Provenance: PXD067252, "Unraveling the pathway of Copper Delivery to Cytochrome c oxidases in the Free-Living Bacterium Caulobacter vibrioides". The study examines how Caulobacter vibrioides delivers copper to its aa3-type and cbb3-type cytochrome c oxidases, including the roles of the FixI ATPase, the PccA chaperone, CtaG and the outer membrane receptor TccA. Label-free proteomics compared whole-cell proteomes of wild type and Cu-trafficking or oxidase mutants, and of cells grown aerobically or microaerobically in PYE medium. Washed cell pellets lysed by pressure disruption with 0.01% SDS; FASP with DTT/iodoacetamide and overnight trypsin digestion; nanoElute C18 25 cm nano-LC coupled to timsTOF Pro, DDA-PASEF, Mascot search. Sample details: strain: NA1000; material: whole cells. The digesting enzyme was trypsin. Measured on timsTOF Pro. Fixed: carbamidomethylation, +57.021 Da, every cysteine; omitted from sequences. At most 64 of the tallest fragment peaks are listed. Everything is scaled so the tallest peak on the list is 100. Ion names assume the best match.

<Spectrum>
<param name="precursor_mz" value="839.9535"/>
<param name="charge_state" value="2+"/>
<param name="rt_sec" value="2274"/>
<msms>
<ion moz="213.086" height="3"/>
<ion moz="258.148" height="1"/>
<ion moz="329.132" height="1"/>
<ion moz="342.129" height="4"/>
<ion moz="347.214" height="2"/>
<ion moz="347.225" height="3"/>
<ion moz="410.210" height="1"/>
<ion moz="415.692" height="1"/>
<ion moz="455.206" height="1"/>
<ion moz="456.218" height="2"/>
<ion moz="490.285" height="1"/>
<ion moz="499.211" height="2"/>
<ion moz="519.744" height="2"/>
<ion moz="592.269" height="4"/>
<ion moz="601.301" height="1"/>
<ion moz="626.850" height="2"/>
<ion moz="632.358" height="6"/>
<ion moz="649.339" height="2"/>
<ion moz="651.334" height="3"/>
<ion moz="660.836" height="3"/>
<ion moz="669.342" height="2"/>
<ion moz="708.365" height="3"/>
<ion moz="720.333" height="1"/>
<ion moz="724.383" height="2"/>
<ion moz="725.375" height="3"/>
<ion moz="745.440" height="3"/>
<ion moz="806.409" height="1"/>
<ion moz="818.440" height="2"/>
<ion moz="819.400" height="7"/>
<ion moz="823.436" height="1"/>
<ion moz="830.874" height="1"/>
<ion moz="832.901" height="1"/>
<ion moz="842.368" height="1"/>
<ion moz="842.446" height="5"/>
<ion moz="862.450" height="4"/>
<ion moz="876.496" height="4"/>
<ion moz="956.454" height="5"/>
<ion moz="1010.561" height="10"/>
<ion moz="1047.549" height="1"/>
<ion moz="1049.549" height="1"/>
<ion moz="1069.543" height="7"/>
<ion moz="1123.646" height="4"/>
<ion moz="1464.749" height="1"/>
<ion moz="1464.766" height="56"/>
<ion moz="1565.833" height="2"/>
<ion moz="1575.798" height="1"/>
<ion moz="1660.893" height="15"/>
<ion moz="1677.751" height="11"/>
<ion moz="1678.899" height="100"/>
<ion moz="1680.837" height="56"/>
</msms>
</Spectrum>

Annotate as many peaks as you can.
1678.899 (p); 1464.766 (y13); 1010.561 (y9); 632.358 (y6); 1123.646 (y10); 342.129 (internal PDE); 592.269 (internal PDEIH); 745.440 (y7); 651.334 (b6-H2O); 708.365 (b13-H2O^2); 347.225 (y3); 1565.833 (y14); 669.342 (b6); 626.850 (y11^2); 724.383 (y13-NH3^2); 806.409 (b7); 720.333 (internal PDEIHQ); 1047.549 (b9)

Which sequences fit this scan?
#1 LTPDEIHQLGLDTVK 99%

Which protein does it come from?
Conserved hypothetical cytosolic protein (CCNA_01139, A0A0H3C6K4), residues 297 to 311.

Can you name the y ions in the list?
y3, y6, y7, y9, y10, y11, y13 and y14.

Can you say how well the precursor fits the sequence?
-0.8 ppm, based on a calculated m/z of 839.9542.